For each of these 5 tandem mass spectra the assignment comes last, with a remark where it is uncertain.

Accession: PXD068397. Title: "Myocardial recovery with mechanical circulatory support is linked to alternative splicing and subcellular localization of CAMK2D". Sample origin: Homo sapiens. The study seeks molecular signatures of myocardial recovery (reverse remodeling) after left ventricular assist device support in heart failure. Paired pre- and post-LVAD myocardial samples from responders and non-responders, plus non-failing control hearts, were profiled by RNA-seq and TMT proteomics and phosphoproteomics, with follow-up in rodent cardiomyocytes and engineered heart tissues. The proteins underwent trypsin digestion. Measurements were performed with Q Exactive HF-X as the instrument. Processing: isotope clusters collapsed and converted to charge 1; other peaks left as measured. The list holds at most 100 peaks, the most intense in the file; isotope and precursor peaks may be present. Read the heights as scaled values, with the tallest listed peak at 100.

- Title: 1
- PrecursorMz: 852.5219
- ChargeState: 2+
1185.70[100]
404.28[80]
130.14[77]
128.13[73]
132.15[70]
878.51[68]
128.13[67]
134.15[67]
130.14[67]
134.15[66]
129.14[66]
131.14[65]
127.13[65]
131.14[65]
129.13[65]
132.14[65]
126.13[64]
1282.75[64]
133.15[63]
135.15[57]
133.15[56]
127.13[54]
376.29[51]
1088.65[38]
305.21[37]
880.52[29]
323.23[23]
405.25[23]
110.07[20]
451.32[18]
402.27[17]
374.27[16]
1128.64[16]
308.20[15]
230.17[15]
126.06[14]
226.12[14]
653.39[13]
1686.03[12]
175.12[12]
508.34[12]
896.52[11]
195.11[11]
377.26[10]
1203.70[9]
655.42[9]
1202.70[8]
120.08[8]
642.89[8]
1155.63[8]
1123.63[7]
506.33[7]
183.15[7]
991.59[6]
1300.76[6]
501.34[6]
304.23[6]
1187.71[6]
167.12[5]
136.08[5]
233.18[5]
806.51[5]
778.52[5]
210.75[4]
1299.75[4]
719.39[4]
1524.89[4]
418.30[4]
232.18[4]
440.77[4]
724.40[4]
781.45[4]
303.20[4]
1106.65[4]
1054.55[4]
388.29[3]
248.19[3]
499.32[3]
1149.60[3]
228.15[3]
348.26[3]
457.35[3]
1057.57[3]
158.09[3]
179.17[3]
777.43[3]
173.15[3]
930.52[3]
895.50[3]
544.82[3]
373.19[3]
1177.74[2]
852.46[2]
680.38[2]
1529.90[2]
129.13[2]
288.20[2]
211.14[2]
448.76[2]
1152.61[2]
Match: [TMTpro]-VPPP[Oxidation]LPQFGK[TMTpro] (0.65); alternatively [TMTpro]-VPP[Oxidation]PLPQFGK[TMTpro] (0.05)
Annotated peaks (top candidate):
immonium F	120.08
tag reporter	126.13
tag reporter	127.13
tag reporter	127.13
tag reporter	128.13
tag reporter	128.13
tag reporter	129.13
tag reporter	129.13
tag reporter	129.14
tag reporter	130.14
tag reporter	130.14
tag reporter	131.14
tag reporter	131.14
tag reporter	132.14
tag reporter	132.15
tag reporter	133.15
tag reporter	133.15
tag reporter	134.15
tag reporter	134.15
tag reporter	135.15
tag ion	305.21
internal PQF	373.19
a1	376.29
b1	404.28
y5(2+)	440.77
y1	451.32
b2	501.34
y2	508.34
y3	655.42
b5-H2O	806.51
y5	880.52
y7	1106.65
y8	1203.70
y9	1300.76

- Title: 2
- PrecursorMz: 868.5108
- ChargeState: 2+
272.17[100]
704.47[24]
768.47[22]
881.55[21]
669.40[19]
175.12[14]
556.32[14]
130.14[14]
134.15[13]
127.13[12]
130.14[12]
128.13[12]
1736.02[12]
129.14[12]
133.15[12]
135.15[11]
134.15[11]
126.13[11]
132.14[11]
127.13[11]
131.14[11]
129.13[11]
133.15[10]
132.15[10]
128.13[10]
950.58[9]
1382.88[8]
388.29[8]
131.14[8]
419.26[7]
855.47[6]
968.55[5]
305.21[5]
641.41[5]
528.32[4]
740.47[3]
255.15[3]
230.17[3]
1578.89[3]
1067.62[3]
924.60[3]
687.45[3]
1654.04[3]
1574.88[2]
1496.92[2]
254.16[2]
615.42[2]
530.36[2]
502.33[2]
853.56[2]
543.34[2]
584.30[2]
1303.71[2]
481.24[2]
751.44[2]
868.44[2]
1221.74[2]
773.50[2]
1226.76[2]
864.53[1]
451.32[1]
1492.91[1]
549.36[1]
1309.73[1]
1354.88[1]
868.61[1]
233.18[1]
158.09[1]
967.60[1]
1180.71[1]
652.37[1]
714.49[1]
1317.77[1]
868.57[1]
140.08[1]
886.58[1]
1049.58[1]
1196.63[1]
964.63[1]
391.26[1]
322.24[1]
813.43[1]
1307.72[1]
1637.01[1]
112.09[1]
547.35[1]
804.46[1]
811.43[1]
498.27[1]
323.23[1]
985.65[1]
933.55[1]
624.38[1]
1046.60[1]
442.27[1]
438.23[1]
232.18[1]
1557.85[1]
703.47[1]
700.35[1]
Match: [TMTpro]-NHLVIC[Trioxidation]K[TMTpro]PR (0.90)
Modifications: a TMTpro tag on the N-terminus, trioxidation on C6 and a TMTpro tag on K7
Protein: Obscurin (OBSCN, Q5VST9)
Annotated peaks:
immonium R-NH3	112.09
tag reporter	126.13
tag reporter	127.13
tag reporter	127.13
tag reporter	128.13
tag reporter	128.13
tag reporter	129.13
tag reporter	129.14
tag reporter	130.14
tag reporter	130.14
tag reporter	131.14
tag reporter	131.14
tag reporter	132.14
tag reporter	132.15
tag reporter	133.15
tag reporter	133.15
tag reporter	134.15
tag reporter	134.15
tag reporter	135.15
y1-NH3	158.09
y1	175.12
y2-H2O	254.16
y2-NH3	255.15
y2	272.17
tag ion	305.21
a1	391.26
b1	419.26
a2	528.32
internal K[TMTpro]P	530.36
b2	556.32
internal C[Trioxidation]K[TMTpro]	584.30
a3	641.41
b3-NH3	652.37
b3	669.40
y3-NH3	687.45
y3	704.47
a4	740.47
b4-NH3	751.44
b4	768.47
a5	853.56
y4	855.47
b5-NH3	864.53
b5	881.55
y5	968.55
y6	1067.62
y7	1180.71
y8	1317.77
parent	1736.02

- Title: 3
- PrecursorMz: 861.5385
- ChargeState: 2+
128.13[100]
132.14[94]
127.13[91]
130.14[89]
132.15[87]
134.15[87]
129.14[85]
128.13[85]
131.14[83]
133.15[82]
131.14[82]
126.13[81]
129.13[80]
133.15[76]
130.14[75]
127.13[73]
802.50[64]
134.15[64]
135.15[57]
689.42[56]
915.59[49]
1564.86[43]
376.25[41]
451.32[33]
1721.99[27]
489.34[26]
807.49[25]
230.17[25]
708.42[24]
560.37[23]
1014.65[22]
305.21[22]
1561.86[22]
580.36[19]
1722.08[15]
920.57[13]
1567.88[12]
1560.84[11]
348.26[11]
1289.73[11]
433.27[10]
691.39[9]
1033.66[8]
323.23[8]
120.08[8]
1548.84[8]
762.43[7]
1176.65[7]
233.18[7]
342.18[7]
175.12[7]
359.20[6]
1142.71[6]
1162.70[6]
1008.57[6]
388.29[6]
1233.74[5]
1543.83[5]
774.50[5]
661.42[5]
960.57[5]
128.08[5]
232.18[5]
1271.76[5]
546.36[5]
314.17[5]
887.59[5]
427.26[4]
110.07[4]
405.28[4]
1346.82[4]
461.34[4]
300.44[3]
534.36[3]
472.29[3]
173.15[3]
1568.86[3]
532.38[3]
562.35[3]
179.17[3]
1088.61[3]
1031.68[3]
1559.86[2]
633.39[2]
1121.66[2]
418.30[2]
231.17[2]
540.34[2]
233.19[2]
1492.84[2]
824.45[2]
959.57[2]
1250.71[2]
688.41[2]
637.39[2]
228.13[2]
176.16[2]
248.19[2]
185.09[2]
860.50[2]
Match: [TMTpro]-ALAELIVQEK[TMTpro] (0.99)
Modifications: a TMTpro tag on the N-terminus and a TMTpro tag on K10
Protein: Myosin-binding protein C, cardiac-type (MYBPC3, Q14896)
Annotated peaks:
tag reporter	126.13
tag reporter	127.13
tag reporter	127.13
tag reporter	128.13
tag reporter	128.13
tag reporter	129.13
tag reporter	129.14
tag reporter	130.14
tag reporter	130.14
tag reporter	131.14
tag reporter	131.14
tag reporter	132.14
tag reporter	132.15
tag reporter	133.15
tag reporter	133.15
tag reporter	134.15
tag reporter	134.15
tag reporter	135.15
internal VQ	228.13
tag ion	305.21
internal LAE	314.17
a1	348.26
b1	376.25
internal LAEL	427.26
y1	451.32
a2	461.34
b2	489.34
a3	532.38
b3	560.37
y2-H2O	562.35
y2	580.36
a4	661.42
b4	689.42
y3-NH3	691.39
y3	708.42
a5	774.50
b5	802.50
y4	807.49
a6	887.59
b6	915.59
y5	920.57
b7	1014.65
y6	1033.66
b8	1142.71
y7	1162.70
y8	1233.74
b9	1271.76
y9	1346.82
parent	1722.08

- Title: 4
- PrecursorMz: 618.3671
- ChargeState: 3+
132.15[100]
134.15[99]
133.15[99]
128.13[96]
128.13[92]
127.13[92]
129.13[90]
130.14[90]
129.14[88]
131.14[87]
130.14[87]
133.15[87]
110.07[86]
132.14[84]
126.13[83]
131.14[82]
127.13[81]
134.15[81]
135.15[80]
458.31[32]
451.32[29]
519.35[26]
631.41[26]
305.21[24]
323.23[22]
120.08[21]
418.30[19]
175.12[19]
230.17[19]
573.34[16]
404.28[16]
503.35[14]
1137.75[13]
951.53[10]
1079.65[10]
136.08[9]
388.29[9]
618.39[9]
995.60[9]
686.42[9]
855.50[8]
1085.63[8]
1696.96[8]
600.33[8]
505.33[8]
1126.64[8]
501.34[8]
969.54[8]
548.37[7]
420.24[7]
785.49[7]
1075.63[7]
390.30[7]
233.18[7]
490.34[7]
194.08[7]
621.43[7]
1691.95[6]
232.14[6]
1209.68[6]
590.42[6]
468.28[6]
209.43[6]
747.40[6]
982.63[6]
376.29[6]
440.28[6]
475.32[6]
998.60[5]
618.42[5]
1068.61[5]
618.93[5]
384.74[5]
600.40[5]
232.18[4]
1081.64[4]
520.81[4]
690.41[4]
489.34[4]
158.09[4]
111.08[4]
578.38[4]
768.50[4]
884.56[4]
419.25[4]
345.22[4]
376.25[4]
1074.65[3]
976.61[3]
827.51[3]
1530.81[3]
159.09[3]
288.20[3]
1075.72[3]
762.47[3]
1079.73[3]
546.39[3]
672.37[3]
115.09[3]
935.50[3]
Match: [TMTpro]-VVQHSNVVIN[Deamidated]LIGR (0.99)
Modifications: a TMTpro tag on the N-terminus and deamidation on N10
Protein: NADH dehydrogenase [ubiquinone] 1 alpha subcomplex subunit 9, mitochondrial (NDUFA9, Q16795)
Annotated peaks:
immonium H	110.07
immonium H iso1	111.08
tag reporter	126.13
tag reporter	127.13
tag reporter	127.13
tag reporter	128.13
tag reporter	128.13
tag reporter	129.13
tag reporter	129.14
tag reporter	130.14
tag reporter	130.14
tag reporter	131.14
tag reporter	131.14
tag reporter	132.14
tag reporter	132.15
tag reporter	133.15
tag reporter	133.15
tag reporter	134.15
tag reporter	134.15
tag reporter	135.15
y1-NH3	158.09
y1	175.12
y2	232.14
tag ion	305.21
y3	345.22
a1	376.29
b4(2+)	384.74
b1	404.28
b5-H2O(2+)	419.25
y4	458.31
b2	503.35
y5	573.34
b3	631.41
y6	686.42
y7	785.49
a5	827.51
b5	855.50
y8	884.56
b6-H2O	951.53
b6	969.54
y9	998.60
b7	1068.61
y10	1085.63

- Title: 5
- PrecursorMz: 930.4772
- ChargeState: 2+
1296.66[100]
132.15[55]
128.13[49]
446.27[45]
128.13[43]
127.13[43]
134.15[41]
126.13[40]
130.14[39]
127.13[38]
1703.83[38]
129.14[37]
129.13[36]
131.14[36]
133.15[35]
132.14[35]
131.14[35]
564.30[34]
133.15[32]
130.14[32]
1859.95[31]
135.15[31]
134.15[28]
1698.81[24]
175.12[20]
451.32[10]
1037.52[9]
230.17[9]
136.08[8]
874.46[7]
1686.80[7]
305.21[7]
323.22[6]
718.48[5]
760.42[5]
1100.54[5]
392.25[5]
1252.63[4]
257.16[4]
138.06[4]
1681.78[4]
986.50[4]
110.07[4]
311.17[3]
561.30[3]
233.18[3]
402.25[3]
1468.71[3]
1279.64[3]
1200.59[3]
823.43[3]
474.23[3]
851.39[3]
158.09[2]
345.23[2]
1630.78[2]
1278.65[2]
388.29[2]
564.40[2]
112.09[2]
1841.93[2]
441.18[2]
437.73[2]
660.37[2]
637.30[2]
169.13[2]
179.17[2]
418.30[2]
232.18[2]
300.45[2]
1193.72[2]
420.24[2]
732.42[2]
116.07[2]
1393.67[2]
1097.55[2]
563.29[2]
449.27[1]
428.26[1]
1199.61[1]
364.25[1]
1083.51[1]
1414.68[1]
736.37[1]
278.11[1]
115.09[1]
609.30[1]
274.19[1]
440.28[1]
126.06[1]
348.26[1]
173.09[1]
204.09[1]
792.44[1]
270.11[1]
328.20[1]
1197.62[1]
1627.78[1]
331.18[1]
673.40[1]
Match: [TMTpro]-SGDPVNYYVDTAVR (0.99)
Modifications: a TMTpro tag on the N-terminus
Protein: Small ribosomal subunit protein uS3 (RPS3, P23396)
Annotated peaks:
immonium R-NH3	112.09
tag reporter	126.13
tag reporter	127.13
tag reporter	127.13
tag reporter	128.13
tag reporter	128.13
tag reporter	129.13
tag reporter	129.14
tag reporter	130.14
tag reporter	130.14
tag reporter	131.14
tag reporter	131.14
tag reporter	132.14
tag reporter	132.15
tag reporter	133.15
tag reporter	133.15
tag reporter	134.15
tag reporter	134.15
tag reporter	135.15
immonium Y	136.08
y1-NH3	158.09
internal TA	173.09
y1	175.12
y2-NH3	257.16
internal GDP	270.11
y2	274.19
internal NY	278.11
tag ion	305.21
internal PVN	311.17
y3-NH3	328.20
y3	345.23
a1	364.25
b1	392.25
y4-H2O	428.26
internal NYY	441.18
y4	446.27
b2	449.27
internal PVNY	474.23
y5	561.30
b3	564.30
internal PVNYY	637.30
y6	660.37
a5	732.42
internal PVNYYV	736.37
b5	760.42
y7	823.43
b6	874.46
y8	986.50
b7	1037.52
y9-NH3	1083.51
y9	1100.54
y10	1199.61
b8	1200.59
y11-H2O	1278.65
y11-NH3	1279.64
y11	1296.66
y12-H2O	1393.67
b10	1414.68
y13	1468.71
parent	1859.95